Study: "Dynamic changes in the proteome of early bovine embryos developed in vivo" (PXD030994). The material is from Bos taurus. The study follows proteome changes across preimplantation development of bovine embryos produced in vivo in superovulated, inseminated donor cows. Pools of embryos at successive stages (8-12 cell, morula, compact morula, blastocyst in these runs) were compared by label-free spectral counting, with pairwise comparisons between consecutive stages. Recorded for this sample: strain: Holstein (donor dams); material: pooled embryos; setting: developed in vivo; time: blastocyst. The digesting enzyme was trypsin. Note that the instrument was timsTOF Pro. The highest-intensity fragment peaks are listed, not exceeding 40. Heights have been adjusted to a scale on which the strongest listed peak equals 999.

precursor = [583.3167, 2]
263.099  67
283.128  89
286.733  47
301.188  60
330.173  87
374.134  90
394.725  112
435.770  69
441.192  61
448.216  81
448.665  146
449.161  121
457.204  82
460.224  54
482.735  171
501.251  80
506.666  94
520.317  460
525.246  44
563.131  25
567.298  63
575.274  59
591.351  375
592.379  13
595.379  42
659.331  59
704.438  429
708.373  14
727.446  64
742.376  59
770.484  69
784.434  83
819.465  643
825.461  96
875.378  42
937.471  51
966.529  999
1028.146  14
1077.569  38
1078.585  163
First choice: AQFDLAFVVR [99%]
Mods: none | Elemental formula: C55H84N14O14 | Precursor error: -8.8 ppm | Intensity explained: 57% | Backbone bonds with an ion: 5 of 9 | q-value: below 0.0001 | Protein: Procollagen-lysine,2-oxoglutarate 5-dioxygenase 1 (PLOD1, O77588) | Protein positions: 634-643 | Protein's organism: Bos taurus | Order not fixed by the main ion series: A1-Q2, F7-R10
Peak identities:
  263.099 int. FD
  520.317 y4
  575.274 b5
  591.351 y5
  704.438 y6
  819.465 y7
  966.529 y8
  1077.569 y9-NH3